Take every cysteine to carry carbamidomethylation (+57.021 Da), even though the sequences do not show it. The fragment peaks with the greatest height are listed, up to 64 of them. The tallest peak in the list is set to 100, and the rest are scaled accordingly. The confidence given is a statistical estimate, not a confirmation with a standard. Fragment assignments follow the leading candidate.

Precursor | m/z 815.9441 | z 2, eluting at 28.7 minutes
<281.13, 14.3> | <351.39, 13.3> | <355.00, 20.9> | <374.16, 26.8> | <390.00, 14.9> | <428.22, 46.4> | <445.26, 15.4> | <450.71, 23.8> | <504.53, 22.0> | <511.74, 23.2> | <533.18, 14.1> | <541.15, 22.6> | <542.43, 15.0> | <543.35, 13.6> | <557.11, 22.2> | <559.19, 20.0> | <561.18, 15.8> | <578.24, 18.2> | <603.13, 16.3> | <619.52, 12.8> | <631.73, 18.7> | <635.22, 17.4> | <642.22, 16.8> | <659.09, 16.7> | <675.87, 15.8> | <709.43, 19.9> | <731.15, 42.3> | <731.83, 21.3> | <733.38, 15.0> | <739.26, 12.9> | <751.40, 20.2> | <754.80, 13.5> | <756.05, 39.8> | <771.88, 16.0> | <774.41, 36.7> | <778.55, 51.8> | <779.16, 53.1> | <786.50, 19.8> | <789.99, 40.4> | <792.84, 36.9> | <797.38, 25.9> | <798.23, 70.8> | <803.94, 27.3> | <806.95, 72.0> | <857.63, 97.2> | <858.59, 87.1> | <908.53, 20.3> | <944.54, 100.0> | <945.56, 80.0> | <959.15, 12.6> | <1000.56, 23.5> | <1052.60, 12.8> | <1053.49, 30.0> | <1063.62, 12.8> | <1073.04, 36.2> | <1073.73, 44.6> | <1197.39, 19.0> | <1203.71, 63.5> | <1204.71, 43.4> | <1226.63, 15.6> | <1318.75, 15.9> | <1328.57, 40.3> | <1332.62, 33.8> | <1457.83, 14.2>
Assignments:
b(3)-H2O: 281.13
y(3): 374.16
b(4): 428.22
y(4): 445.26
b(5)-H2O: 541.15
b(5)-NH3: 542.43
b(5): 559.19
y(13)^2: 731.15
b(7): 774.41
precursor-H2O^2: 806.95
y(8): 857.63
y(9): 944.54
b(9): 1000.56
y(11): 1203.71
y(11) isotope: 1204.71
b(13): 1328.57
y(12): 1332.62
Match: GLKEMQSPESVAAKR, 99%
Modified residues: none; Elemental formula: C68H119N21O23S; Calculated monoisotopic mass: 1629.8508 Da; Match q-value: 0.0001; Observed mass: 1629.874 Da

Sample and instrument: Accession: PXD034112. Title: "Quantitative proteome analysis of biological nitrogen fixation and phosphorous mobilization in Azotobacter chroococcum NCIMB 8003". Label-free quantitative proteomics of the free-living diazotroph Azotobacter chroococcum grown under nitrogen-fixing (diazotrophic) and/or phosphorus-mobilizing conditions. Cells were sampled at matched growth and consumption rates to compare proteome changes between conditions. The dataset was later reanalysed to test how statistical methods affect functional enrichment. enzyme=trypsin. The peptide ions were fragmented by CID; the mass spectrometer was Orbitrap Fusion. Expect fragment mass errors of up to 0.5 m/z.